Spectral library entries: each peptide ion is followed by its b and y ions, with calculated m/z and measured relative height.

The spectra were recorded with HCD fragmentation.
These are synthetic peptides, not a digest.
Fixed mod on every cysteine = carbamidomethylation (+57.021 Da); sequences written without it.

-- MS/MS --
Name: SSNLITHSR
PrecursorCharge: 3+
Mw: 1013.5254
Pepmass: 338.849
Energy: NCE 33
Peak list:
m=175.07;h=11 [b2]
m=175.12;h=100 [y1]
m=200.11;h=7 [y3++]
m=250.63;h=8 [y4++]
m=262.15;h=17 [y2]
m=307.17;h=5 [y5++]
m=399.21;h=21 [y3]
m=500.26;h=84 [y4]
m=613.34;h=53 [y5]
m=726.43;h=14 [y6]

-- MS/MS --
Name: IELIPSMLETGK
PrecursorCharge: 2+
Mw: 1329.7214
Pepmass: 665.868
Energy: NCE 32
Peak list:
m=147.11;h=1 [y1]
m=204.13;h=1 [y2]
m=243.13;h=92 [b2]
m=305.18;h=6 [y3]
m=356.22;h=59 [b3]
m=431.72;h=10 [y8++]
m=434.22;h=6 [y4]
m=469.30;h=2 [b4]
m=488.26;h=1 [y9++]
m=547.31;h=4 [y5]
m=678.35;h=4 [y6]
m=765.38;h=5 [y7]
m=784.43;h=1 [b7]
m=862.43;h=100 [y8]
m=975.52;h=9 [y9]
m=1088.60;h=11 [y10]
m=1217.64;h=2 [y11]

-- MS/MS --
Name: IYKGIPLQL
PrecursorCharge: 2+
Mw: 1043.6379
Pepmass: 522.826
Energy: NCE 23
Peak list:
m=132.10;h=31 [y1]
m=260.16;h=34 [y2]
m=277.15;h=16 [b2]
m=336.71;h=17 [b6++]
m=373.24;h=3 [y3]
m=393.25;h=14 [b7++]
m=405.25;h=3 [b3]
m=457.28;h=74 [b8++]
m=462.27;h=14 [b4]
m=470.30;h=93 [y4]
m=575.36;h=100 [b5]
m=672.41;h=10 [b6]
m=768.50;h=27 [y7]
m=785.49;h=62 [b7]
m=913.55;h=31 [b8]
m=931.56;h=16 [y8]

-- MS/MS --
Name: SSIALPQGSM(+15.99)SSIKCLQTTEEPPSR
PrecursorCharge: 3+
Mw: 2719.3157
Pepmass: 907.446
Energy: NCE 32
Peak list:
m=175.07;h=4 [b2]
m=175.12;h=13 [y1]
m=288.16;h=50 [b3]
m=359.19;h=82 [b4]
m=456.26;h=100 [y4]
m=472.28;h=9 [b5]
m=585.30;h=16 [y5]
m=714.34;h=8 [y6]
m=782.38;h=3 [b15++]
m=815.39;h=14 [y7]
m=823.41;h=3 [y14++]
m=916.44;h=29 [y8]
m=1012.47;h=9 [y18++]
m=1044.50;h=23 [y9]
m=1075.51;h=7 [b11]
m=1076.50;h=8 [y19++]
m=1125.03;h=43 [y20++]
m=1157.58;h=10 [y10]
m=1181.57;h=7 [b22++]
m=1181.57;h=7 [y21++]
m=1317.61;h=23 [y11]
m=1445.71;h=17 [y12]

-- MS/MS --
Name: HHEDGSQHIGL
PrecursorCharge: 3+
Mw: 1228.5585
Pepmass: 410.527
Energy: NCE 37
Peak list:
m=132.10;h=37 [y1]
m=138.07;h=12 [b2++]
m=189.12;h=20 [y2]
m=260.10;h=29 [b4++]
m=275.13;h=100 [b2]
m=288.61;h=10 [b5++]
m=404.17;h=10 [b3]
m=439.27;h=8 [y4]
m=519.19;h=9 [b4]
m=576.22;h=15 [b5]
m=663.25;h=12 [b6]
m=791.31;h=43 [b7]